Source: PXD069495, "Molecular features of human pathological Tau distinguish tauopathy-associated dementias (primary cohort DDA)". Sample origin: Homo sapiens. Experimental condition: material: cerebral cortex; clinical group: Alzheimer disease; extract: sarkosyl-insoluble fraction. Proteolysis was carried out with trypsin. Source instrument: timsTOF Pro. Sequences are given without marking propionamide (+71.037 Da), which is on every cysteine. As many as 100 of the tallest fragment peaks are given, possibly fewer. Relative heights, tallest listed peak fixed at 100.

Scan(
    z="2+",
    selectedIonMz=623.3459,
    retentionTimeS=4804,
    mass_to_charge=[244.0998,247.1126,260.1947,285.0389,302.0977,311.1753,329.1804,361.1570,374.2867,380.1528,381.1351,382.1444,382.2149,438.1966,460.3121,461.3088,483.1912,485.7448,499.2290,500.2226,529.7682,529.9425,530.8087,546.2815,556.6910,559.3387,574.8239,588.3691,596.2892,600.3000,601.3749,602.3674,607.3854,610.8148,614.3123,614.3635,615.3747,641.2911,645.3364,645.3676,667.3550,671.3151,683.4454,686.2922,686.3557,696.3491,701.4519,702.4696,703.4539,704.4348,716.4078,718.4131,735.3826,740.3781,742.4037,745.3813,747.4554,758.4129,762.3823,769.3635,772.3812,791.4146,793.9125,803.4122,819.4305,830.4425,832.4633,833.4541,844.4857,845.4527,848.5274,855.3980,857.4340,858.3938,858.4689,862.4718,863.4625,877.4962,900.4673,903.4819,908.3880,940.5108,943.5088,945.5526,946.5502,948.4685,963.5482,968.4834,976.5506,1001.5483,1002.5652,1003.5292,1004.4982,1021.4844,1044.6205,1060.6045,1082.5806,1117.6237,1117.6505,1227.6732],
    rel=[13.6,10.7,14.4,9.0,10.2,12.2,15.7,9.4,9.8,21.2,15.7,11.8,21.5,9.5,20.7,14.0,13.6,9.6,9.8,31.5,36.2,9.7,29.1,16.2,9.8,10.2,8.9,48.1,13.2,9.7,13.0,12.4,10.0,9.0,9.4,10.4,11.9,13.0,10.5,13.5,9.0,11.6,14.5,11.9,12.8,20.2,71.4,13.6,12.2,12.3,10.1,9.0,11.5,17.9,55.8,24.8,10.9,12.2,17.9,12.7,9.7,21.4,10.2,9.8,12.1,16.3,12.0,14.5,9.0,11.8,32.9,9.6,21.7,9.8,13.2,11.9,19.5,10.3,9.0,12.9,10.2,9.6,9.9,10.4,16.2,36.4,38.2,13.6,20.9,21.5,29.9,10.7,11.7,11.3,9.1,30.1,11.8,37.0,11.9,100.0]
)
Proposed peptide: QGPDFLQSLIK, high
Mods: none
Molecular formula: C57H92N14O17
Backbone bonds with an ion: 8 of 10
Taxon: Homo sapiens
Neutral mass: 1244.677 Da
Order taken from the database: S8-L9, I10-K11
Ions assigned: {"y2": 260.19, "internal-LQS": 329.18, "b4-H2O": 380.15, "b4-NH3": 381.14, "y4": 460.31, "y9²⁺": 530.81, "y5": 588.37, "b6-NH3": 641.29, "y6-H2O": 683.45, "y6": 701.45, "b7-NH3": 769.36, "y7": 848.53, "b8-H2O": 855.40, "y8-H2O": 945.55, "y8": 963.55, "b9-H2O": 968.48, "y9": 1060.60, "y10": 1117.62}